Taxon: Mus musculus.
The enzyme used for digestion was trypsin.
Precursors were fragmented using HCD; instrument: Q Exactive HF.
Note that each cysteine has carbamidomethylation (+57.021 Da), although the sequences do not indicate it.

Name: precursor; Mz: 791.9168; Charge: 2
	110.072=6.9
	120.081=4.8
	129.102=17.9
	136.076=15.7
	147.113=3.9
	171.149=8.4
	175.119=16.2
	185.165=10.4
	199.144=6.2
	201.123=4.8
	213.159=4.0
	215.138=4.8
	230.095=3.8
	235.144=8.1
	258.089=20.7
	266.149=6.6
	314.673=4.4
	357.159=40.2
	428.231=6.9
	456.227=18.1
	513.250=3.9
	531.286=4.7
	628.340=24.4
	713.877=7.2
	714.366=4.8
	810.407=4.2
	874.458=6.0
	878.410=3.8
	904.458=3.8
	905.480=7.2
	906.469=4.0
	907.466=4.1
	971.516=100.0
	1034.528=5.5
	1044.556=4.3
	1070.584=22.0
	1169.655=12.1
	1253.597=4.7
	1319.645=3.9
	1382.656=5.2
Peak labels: 129.102 a2, 171.149 internal VV-CO, 175.119 y1, 199.144 internal VV, 215.138 internal TL, 230.095 internal PC-CO, 258.089 internal PC, 357.159 internal VPC, 456.227 internal VPCV, 513.250 b5, 713.877 y13++, 874.458 y8, 971.516 y9, 1070.584 y10, 1169.655 y11
Proposed sequence: GVPCVVPGTLEIEGR (90%)
Calculated mass: 1581.8185 Da | Error: +0.4 ppm | Explained intensity: 64% | Backbone bonds with an ion: 6 of 14 | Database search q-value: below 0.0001 | Taxon: Mus musculus | Observed mass: 1581.819 Da